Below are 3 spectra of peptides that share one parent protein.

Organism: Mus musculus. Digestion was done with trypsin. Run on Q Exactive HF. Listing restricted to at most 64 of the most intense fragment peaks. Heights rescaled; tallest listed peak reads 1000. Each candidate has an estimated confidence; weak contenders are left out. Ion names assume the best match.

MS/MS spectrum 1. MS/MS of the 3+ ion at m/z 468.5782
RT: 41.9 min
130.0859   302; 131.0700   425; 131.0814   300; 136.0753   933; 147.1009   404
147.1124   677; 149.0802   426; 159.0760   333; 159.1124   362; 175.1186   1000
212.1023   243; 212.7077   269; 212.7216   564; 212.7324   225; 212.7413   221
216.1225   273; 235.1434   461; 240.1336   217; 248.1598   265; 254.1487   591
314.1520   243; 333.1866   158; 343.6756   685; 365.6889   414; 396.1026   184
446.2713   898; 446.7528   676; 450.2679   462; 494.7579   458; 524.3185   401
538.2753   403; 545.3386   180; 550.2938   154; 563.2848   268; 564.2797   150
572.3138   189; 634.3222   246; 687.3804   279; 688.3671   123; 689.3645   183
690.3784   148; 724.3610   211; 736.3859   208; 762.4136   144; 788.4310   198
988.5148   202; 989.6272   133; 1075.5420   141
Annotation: y1-NH3 (130.0859) | a2 (131.0814) | y1 (147.1124) | b2 (159.0760) | b3-H2O (212.1023) | y9++ (494.7579) | y10++ (538.2753) | y5 (563.2848) | y6 (634.3222) | y7 (762.4136) | y9 (988.5148) | y10 (1075.5420)
Match: ASAVSPEKAPMTSK (secure)

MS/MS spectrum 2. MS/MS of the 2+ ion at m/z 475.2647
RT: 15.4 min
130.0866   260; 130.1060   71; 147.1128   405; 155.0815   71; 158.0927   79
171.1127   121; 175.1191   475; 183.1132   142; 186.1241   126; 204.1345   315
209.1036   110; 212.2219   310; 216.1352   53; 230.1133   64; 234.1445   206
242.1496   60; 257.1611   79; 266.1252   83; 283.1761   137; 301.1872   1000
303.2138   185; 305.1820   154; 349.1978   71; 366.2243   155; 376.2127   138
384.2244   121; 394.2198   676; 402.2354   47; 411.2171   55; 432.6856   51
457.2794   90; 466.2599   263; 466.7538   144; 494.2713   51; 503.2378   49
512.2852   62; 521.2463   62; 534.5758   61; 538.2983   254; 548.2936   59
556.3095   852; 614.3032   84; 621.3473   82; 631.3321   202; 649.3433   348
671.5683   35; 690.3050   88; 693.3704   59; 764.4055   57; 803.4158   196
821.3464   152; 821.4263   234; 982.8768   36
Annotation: y1-NH3 (130.0866) | y1 (147.1128) | PG internal (155.0815) | b2 (186.1241) | y2 (204.1345) | AH internal (209.1036) | b3 (257.1611) | GAH internal (266.1252) | y3-H2O (283.1761) | y3 (301.1872) | a4 (366.2243) | b4-H2O (376.2127) | y4-H2O (384.2244) | b4 (394.2198) | y4 (402.2354) | y9++ (411.2171) | precursor-H2O++ (466.2599) | precursor-NH3++ (466.7538) | y6-H2O (538.2983) | b6 (548.2936) | y6 (556.3095) | a7 (621.3473) | b7-H2O (631.3321) | b7 (649.3433) | y7 (693.3704) | y8 (764.4055) | b9 (803.4158) | y9 (821.4263)
Match: KGAHPGTPGK (secure)

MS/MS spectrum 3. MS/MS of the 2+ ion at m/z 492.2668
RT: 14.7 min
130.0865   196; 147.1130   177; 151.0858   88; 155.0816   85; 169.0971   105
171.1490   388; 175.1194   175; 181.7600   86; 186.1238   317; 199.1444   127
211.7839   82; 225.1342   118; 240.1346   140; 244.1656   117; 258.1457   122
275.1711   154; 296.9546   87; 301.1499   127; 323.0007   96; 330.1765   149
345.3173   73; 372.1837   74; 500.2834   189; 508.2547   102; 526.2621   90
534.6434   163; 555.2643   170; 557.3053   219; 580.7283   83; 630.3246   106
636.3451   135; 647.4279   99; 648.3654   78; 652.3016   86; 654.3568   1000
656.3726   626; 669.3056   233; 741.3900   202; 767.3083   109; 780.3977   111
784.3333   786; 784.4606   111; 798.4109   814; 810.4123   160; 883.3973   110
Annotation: y1-NH3 (130.0865) | y1 (147.1130) | PG internal (155.0816) | b2-NH3 (169.0971) | b2 (186.1238) | b3-H2O (225.1342) | y3-NH3 (258.1457) | y3 (275.1711) | b4 (330.1765) | y5 (500.2834) | PGPQGA internal (508.2547) | y6 (557.3053) | y7 (654.3568) | y8 (741.3900) | y9-H2O (780.3977) | y9 (798.4109)
Match: GKGSPGPQGAK (secure)

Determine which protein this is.
Treacle protein (Tcof1, O08784).

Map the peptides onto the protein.
KGAHPGTPGK (797-806), ASAVSPEKAPMTSK (1212-1225), GKGSPGPQGAK (1239-1249).

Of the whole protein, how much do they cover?
The covered part amounts to 35 of 1320 residues (3%).